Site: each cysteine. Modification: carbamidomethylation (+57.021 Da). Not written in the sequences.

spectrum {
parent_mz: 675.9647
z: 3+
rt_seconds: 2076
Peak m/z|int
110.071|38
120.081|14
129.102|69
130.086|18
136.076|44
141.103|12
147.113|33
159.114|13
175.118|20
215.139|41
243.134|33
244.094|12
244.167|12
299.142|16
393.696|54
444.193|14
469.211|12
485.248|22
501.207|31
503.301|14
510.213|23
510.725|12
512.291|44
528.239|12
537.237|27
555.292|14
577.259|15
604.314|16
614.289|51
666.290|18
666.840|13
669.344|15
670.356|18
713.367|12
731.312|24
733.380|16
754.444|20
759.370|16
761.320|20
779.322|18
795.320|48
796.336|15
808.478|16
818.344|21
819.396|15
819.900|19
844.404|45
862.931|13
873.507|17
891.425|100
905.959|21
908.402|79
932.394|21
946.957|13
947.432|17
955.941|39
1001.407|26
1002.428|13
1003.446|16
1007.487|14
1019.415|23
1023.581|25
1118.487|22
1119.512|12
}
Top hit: NRDVEM[Oxidation]GNSVIEENEM[Oxidation]K [99%]
Modifications: oxidation on M6 and oxidation on M16 | Calculated mass: 2024.8779 Da | Mass error: -2.8 ppm | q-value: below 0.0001
Peak labels:
y1: 147.113
y4: 537.237
y6: 795.320
y7: 908.402
b4: 485.248
b5: 614.289
b6: 761.320
b7: 818.344
b8: 932.394
b9: 1019.415
b9 2+: 510.213
b10: 1118.487
y1-H2O: 129.102
y1-NH3: 130.086
y7-CH4SO: 844.404
y16-H2O 2+: 947.432
b9-H2O: 1001.407
b9-H2O 2+: 501.207

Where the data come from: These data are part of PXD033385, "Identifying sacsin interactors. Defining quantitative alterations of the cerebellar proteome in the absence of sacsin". Species listed for the study: Homo sapiens and Mus musculus. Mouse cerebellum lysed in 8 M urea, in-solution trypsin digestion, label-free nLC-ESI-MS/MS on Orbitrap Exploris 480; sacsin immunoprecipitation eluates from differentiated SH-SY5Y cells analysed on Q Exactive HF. Sample details: strain: C57BL/6; material: cerebellum; genotype: wild type; extract: whole tissue lysate (8 M urea); method: Orbitrap Exploris 480. Proteins were cut into peptides with trypsin. Method used for fragmentation: HCD.